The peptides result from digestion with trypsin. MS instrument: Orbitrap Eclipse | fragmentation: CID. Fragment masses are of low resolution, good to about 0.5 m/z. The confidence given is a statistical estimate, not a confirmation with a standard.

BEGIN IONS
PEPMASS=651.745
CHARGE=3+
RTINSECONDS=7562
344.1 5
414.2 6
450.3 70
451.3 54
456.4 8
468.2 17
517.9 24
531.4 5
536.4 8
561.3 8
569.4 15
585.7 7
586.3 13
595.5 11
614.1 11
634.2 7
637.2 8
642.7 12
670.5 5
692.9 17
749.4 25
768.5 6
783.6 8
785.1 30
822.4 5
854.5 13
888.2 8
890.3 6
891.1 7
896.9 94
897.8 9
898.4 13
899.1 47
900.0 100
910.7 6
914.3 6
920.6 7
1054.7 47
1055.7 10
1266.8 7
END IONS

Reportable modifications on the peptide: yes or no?
Yes, this peptide carries a TMTpro tag on the N-terminus.

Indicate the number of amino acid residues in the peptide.
Residue count: 15.

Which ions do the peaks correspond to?
b5++ at 450.3 | y4 at 456.4 | b2 at 531.4 | y5 at 569.4 | b8++ at 586.3 | y12++ at 634.2 | b3-NH3 at 670.5 | b10++ at 692.9 | b11++ at 749.4 | y14++ at 768.5 | y7 at 783.6 | b12++ at 785.1 | y8 at 854.5 | b14++ at 890.3 | y10 at 1054.7 | y10 13C at 1055.7 | y12 at 1266.8

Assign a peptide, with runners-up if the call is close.
[TMTpro]-LLRPDSLATLLAPLR 0.99

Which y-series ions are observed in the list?
y4, y5, y7, y8, y10, y12 and y14.

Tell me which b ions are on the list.
b2, b5, b8, b10, b11, b12 and b14.

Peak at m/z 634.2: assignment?
The peak at m/z 634.2 belongs to y12++, i.e. the last 12 residues (PDSLATLLAPLR), charge 2+.